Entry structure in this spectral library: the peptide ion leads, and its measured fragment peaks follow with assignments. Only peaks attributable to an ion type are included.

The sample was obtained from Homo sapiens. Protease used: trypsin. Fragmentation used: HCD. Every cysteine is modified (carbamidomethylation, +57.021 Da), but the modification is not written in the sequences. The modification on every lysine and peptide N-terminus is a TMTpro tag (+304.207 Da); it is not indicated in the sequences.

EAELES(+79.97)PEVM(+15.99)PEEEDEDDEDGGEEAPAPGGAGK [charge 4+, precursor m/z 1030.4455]
141.102 ... 112 "internal AP-CO";
155.081 ... 121 "internal PG";
169.097 ... 109 "internal AP";
187.071 ... 64 "internal GE";
199.107 ... 90 "internal PE-CO";
212.102 ... 126 "internal PGG";
227.102 ... 183 "internal PE";
241.081 ... 69 "internal EE-H2O";
245.076 ... 100 "internal ED";
259.092 ... 84 "internal EE";
283.139 ... 94 "internal APGG";
305.213 ... 52 "cleaved tag";
342.092 ... 45 "internal DED-H2O";
356.144 ... 107 "internal PEE";
360.103 ... 59 "internal DED";
395.740 ... 765 "y6 2+";
431.258 ... 48 "y7 2+";
434.256 ... 134 "b1";
451.318 ... 96 "y1";
479.784 ... 215 "y8 2+";
485.186 ... 81 "internal PEEE";
505.292 ... 104 "b2";
508.340 ... 361 "y2";
515.303 ... 67 "y9 2+";
579.377 ... 134 "y3";
600.212 ... 109 "internal PEEED";
606.340 ... 54 "a3";
634.335 ... 415 "b3";
635.826 ... 128 "y11-NH3 2+";
636.398 ... 206 "y4";
693.419 ... 352 "y5";
729.255 ... 44 "internal PEEEDE";
747.418 ... 379 "b4";
790.471 ... 1000 "y6";
861.508 ... 89 "y7";
876.461 ... 211 "b5";
945.481 ... 438 "b6-H3PO4";
958.561 ... 604 "y8";
1171.577 ... 162 "b8-H3PO4";
1269.552 ... 78 "b8";
1270.642 ... 201 "b9-H3PO4";
1368.620 ... 124 "b9";
1417.679 ... 223 "b10-H3PO4";
1515.655 ... 90 "b10"
ID confidence: firm, 99%

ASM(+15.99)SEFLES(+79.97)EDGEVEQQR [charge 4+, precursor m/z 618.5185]
120.081 ... 667 "Imm-F";
158.092 ... 72 "y1-NH3";
175.119 ... 301 "y1";
187.071 ... 110 "internal GE";
199.071 ... 170 "internal SE-H2O";
217.082 ... 115 "internal SE";
286.150 ... 113 "y2-NH3";
302.098 ... 55 "internal EDG";
303.177 ... 161 "y2";
305.214 ... 71 "cleaved tag";
348.256 ... 59 "a1";
376.251 ... 300 "b1";
414.208 ... 122 "y3-NH3";
431.235 ... 471 "y3";
445.272 ... 365 "b2-H2O";
463.282 ... 362 "b2";
542.267 ... 140 "y4-H2O";
543.249 ... 75 "y4-NH3";
546.319 ... 73 "b3-CH4SO";
560.277 ... 1000 "y4";
610.318 ... 271 "b3";
659.345 ... 690 "y5";
679.339 ... 120 "b4-H2O";
697.349 ... 150 "b4";
762.393 ... 181 "b5-CH4SO";
788.388 ... 117 "y6";
798.398 ... 58 "a5";
808.380 ... 55 "b5-H2O";
826.391 ... 408 "b5";
845.409 ... 286 "y7";
909.461 ... 87 "b6-CH4SO";
960.435 ... 125 "y8";
973.460 ... 270 "b6";
1022.545 ... 63 "b7-CH4SO";
1086.543 ... 164 "b7";
1287.539 ... 87 "y11-H3PO4"
ID confidence: firm, 99%

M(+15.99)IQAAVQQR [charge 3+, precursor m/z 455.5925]
143.081 ... 28 "internal AA";
158.092 ... 55 "y1-NH3";
175.119 ... 225 "y1";
228.134 ... 28 "internal VQ";
242.150 ... 54 "internal IQ";
265.655 ... 27 "y4 2+";
286.150 ... 82 "y2-NH3";
299.171 ... 29 "internal AVQ";
303.177 ... 62 "y2";
305.213 ... 260 "cleaved tag";
414.209 ... 59 "y3-NH3";
431.235 ... 216 "y3";
452.248 ... 1000 "b1";
501.335 ... 55 "b2-CH4SO";
513.276 ... 30 "y4-NH3";
530.302 ... 271 "y4";
537.337 ... 97 "a2";
565.332 ... 225 "b2";
601.339 ... 383 "y5";
629.391 ... 29 "b3-CH4SO";
672.376 ... 688 "y6";
693.389 ... 80 "b3";
783.408 ... 169 "y7-NH3";
800.434 ... 75 "y7"
ID confidence: firm, 99%

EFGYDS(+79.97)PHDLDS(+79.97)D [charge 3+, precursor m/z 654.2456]
120.080 ... 538 "Imm-F";
136.075 ... 1000 "Imm-Y";
203.066 ... 112 "y2-H3PO4";
207.124 ... 20 "internal PH-CO";
235.118 ... 80 "internal PH";
253.093 ... 58 "internal HD";
305.213 ... 65 "cleaved tag";
318.093 ... 203 "y3-H3PO4";
350.145 ... 49 "internal PHD";
406.261 ... 94 "a1";
434.256 ... 576 "b1";
553.328 ... 48 "a2";
581.324 ... 177 "b2";
610.351 ... 28 "a3";
620.334 ... 30 "b3-H2O";
638.345 ... 591 "b3";
667.800 ... 156 "b9-H3PO4 2+";
683.260 ... 39 "y6-H3PO4";
716.787 ... 23 "b9 2+";
717.291 ... 31 "b9 2+ iso1";
724.342 ... 32 "b10-H3PO4 2+";
773.413 ... 57 "a4";
780.313 ... 69 "y7-H3PO4";
781.857 ... 21 "b11-H3PO4 2+";
782.354 ... 22 "b11-H3PO4 2+ iso1";
801.408 ... 86 "b4";
916.435 ... 36 "b5";
985.455 ... 66 "b6-H3PO4"
ID confidence: firm, 99%

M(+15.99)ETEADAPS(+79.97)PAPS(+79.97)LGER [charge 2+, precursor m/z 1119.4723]
158.092 ... 255 "y1-NH3";
175.119 ... 786 "y1";
305.213 ... 373 "cleaved tag";
361.183 ... 236 "y3";
474.265 ... 214 "y4";
640.339 ... 996 "y6-H3PO4";
808.428 ... 1000 "y8-H3PO4";
933.446 ... 520 "b6-CH4SO";
997.446 ... 354 "b6";
1004.481 ... 237 "b7-CH4SO";
1068.479 ... 290 "b7";
1073.398 ... 175 "y9"
ID confidence: firm, 99%